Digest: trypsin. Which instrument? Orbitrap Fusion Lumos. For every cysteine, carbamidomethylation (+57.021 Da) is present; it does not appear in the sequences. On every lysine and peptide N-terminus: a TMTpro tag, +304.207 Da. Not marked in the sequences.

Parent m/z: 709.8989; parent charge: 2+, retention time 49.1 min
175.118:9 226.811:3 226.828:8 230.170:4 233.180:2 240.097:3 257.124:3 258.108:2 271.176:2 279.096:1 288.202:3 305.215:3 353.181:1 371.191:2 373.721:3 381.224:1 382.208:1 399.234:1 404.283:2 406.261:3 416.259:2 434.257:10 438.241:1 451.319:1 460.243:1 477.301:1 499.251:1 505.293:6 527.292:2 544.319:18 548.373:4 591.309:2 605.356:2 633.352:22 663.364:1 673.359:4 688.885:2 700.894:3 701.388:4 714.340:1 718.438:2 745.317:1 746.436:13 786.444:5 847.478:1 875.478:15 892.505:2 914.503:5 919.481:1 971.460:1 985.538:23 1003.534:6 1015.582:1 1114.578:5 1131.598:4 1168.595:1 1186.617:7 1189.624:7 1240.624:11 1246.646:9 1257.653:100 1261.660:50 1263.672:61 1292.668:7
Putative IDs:
1) EAQIEQQLR, probability 99%
Modifications: only the fixed ones; Chemical formula: C54[13C]7H104N16[15N]2O20; Calculated mass: 1417.7850 Da; Precursor error: -1.2 ppm; Bond coverage: 8 of 8; Residues whose order the peaks leave open: none
Explained peaks: 175.12 y(1); 288.20 y(2); 416.26 y(3); 544.32 y(4); 673.36 y(5); 786.44 y(6); 914.50 y(7); 985.54 y(8); 434.26 b(1); 505.29 b(2); 633.35 b(3); 746.44 b(4); 875.48 b(5); 1003.53 b(6); 1131.60 b(7); 271.18 y(2)-NH3; 399.23 y(3)-NH3; 527.29 y(4)-NH3; 406.26 a(1); 477.30 a(2); 605.36 a(3); 718.44 a(4); 847.48 a(5); 700.89 precursor-H2O^2; 701.39 precursor-NH3^2; 353.18 QIE-H2O internal; 371.19 QIE internal; 499.25 QIEQ internal; 305.22 whole tag